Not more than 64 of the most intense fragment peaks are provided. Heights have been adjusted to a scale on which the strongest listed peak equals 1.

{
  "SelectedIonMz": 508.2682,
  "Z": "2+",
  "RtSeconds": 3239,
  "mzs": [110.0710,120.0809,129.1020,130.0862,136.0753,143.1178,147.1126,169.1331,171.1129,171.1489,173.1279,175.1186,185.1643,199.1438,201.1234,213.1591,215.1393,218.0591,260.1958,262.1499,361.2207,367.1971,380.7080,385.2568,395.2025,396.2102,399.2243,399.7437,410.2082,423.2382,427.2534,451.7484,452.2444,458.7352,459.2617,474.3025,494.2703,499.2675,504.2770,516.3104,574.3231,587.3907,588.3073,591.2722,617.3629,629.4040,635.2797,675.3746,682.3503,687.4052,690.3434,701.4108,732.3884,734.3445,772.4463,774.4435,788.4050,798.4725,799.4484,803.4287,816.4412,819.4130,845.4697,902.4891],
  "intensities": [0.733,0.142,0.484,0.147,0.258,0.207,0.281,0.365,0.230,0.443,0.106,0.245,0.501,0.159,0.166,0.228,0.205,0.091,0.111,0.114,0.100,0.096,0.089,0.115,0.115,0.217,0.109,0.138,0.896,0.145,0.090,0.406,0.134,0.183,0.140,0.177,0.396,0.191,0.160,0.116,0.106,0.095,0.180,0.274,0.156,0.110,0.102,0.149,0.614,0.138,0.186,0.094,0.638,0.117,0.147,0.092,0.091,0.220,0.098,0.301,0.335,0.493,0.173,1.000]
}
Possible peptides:
* C[Carbamidomethyl]GPNILVSR - 90%
Modified residues: carbamidomethylation on C1 | Molecular formula: C42H74N14O13S | Precursor error: -6.1 ppm | Share of listed intensity explained: 9% | Bonds covered: 6 of 8 | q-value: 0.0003 | Residues the ladder does not order: C1-G2, P3-N4
Explained peaks: 175.1186 -> y1, 262.1499 -> y2, 361.2207 -> y3, 474.3025 -> y4, 587.3907 -> y5, 798.4725 -> y7, 399.7437 -> y7(2+), 218.0591 -> b2, 499.2675 -> p-H2O(2+)

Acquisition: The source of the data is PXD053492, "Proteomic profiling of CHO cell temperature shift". Organism: Cricetulus griseus. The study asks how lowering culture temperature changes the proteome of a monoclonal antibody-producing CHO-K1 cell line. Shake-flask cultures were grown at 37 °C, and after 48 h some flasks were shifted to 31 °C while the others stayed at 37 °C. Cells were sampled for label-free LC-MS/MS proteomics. Conditions of this sample: strain: CHO-K1 (monoclonal antibody producing); material: cells; medium: SFM-II; treatment: 37 °C (no shift). Proteins were subjected to digestion with trypsin. The instrument in this experiment was Orbitrap Eclipse; ions were fragmented by HCD.